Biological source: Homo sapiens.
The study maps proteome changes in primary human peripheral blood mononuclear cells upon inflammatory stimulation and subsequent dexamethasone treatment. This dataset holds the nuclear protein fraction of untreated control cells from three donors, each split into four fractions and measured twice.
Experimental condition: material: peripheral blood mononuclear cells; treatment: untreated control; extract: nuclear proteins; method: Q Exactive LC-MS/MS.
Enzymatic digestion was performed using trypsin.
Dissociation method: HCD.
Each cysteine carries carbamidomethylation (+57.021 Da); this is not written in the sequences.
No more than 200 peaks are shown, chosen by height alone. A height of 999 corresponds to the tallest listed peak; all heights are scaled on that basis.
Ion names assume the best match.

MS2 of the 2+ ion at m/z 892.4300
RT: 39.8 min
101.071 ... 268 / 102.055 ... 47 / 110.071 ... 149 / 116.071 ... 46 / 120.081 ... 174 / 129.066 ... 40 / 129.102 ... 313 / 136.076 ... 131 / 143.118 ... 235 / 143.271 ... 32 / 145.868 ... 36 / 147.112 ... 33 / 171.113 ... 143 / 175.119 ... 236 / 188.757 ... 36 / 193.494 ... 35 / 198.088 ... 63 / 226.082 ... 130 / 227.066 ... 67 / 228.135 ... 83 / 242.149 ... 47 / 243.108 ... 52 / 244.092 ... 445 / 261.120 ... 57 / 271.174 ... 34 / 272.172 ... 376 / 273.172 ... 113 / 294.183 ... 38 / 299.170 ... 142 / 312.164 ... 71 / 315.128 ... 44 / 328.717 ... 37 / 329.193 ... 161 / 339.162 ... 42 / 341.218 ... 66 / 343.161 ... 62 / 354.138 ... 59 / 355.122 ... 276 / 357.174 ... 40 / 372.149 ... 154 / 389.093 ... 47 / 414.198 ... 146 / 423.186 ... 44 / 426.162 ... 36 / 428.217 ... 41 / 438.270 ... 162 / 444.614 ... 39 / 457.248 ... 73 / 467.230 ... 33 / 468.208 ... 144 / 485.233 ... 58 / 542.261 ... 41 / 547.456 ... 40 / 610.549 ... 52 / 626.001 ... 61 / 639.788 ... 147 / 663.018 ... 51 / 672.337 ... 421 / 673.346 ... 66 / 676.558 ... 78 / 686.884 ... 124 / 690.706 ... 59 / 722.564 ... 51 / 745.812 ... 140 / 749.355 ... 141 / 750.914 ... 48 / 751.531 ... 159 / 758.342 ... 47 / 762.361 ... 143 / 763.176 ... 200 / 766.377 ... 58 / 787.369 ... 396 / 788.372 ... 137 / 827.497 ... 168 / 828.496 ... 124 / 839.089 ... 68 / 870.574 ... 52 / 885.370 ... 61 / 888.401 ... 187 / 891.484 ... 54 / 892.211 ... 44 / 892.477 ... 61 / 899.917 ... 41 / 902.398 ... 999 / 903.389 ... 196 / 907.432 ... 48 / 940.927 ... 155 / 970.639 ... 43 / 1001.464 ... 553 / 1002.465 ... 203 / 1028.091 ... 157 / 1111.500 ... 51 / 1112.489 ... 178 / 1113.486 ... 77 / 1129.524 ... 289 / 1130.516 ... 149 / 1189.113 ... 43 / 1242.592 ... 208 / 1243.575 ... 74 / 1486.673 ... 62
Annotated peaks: y1+ +R (175.12), y2+ +P (272.17), y3+ +G (329.19), y4+ +Q (457.25), y6+ +NT (672.34), y7+ +D (787.37), y8+ +N[Deamidated] (902.40), y9+ +V (1001.46), y10+ +Q (1129.52), y11+ +L (1242.59), b2+ +AV (171.11), b3+ +Q (299.17), b4+ +D (414.20), b5+ +Q (542.26), y3-NH3+ (312.16), y8-NH3+ (885.37), y10-H2O+ (1111.50), y10-NH3+ (1112.49), b7-NH3+ (766.38), a2+ (143.12), a3+ (271.17), int(VQ) (228.14), int(QL) (242.15), int(QD) (244.09), int(LQV) (341.22), int(VQD) (343.16), int(DQL) (357.17), int(QDQ) (372.15), int(QDQL) (485.23), immonium Q (101.07), y2+ isotope (273.17), y6+ isotope (673.35), y7+ isotope (788.37), y9+ isotope (1002.47), y10-NH3+ isotope (1113.49)
Proposed sequence: AVQDQLQVN[Deamidated]DNTQGPR
Posterior probability: 0.99
Chemical formula: C72H118N24O29; Matched intensity: 54%; Bonds covered: 13 of 15; From protein: Nesprin-3 (SYNE3, Q6ZMZ3); Protein positions: 22-37; Organism: Homo sapiens; Precursor neutral mass: 1782.845 Da